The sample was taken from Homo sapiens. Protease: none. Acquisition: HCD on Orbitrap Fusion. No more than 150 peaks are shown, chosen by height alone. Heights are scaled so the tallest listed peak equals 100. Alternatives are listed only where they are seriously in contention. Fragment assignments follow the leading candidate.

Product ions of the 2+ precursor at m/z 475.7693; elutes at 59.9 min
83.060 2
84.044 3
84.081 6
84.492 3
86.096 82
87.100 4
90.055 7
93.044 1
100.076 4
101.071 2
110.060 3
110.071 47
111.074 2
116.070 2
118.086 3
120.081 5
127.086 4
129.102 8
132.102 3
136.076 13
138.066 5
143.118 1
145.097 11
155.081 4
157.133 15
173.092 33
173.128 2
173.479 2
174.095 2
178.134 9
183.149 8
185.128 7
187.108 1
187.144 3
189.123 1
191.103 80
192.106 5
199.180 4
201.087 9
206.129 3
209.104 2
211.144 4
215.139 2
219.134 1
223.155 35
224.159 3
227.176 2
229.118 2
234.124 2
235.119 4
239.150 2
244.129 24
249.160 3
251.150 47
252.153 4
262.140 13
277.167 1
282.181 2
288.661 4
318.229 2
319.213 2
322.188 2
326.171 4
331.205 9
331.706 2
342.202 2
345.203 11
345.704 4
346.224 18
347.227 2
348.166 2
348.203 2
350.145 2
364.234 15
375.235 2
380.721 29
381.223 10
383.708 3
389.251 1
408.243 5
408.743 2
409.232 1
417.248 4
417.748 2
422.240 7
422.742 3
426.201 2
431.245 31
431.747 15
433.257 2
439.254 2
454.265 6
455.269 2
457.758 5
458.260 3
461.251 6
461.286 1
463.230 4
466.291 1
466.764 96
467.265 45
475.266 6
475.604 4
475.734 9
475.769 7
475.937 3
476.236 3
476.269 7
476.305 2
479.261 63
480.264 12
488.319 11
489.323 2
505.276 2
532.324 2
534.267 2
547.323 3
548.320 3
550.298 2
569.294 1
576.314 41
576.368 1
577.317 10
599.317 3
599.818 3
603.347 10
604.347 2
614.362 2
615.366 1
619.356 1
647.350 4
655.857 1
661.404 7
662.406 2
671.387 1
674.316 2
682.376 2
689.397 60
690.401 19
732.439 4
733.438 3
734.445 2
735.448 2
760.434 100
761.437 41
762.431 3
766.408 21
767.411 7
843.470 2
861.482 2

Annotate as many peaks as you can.
86.096 immonium L/I | 87.100 immonium L/I+i | 90.055 y1 | 110.071 immonium H | 111.074 immonium H+i | 157.133 internal-IA-CO | 173.092 y2-H2O | 174.095 y2-H2O+i | 183.149 internal-PI-CO | 185.128 internal-IA | 191.103 y2 | 192.106 y2+i | 199.180 internal-LI-CO | 211.144 internal-PI | 223.155 a2 | 224.159 a2+i | 227.176 internal-LI | 229.118 internal-ID | 244.129 y3-H2O | 251.150 b2 | 252.153 b2+i | 262.140 y3 | 282.181 internal-PIA | 288.661 b5^2 | 326.171 internal-IDP | 342.202 internal-LID | 345.203 b6^2 | 345.704 b6^2+i | 346.224 b3-H2O | 347.227 b3-H2O+i | 364.234 b3 | 380.721 b7^2 | 381.223 b7^2+i | 422.240 b8-H2O^2 | 422.742 b8-H2O^2+i | 431.245 b8^2 | 431.747 b8^2+i | 439.254 internal-LIDP | 454.265 y5-H2O | 455.269 y5-H2O+i | 461.251 b4-H2O | 466.764 precursor-H2O^2 | 467.265 precursor-H2O^2+i | 475.769 precursor^2 | 476.269 precursor^2+i | 479.261 b4 | 480.264 b4+i | 548.320 a5 | 569.294 y6-H2O | 576.314 b5 | 577.317 b5+i | 661.404 a6 | 662.406 a6+i | 671.387 b6-H2O | 682.376 y7-H2O | 689.397 b6 | 690.401 b6+i | 732.439 a7 | 733.438 a7+i | 734.445 a7+2i | 735.448 a7+3i | 760.434 b7 | 761.437 b7+i | 843.470 b8-H2O | 861.482 b8

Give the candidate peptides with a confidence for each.
HLIDPIATA [0.99]

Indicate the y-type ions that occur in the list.
y1, y2 and y3.

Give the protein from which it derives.
Talin-2 (TLN2, Q9Y4G6), residues 1713 to 1721.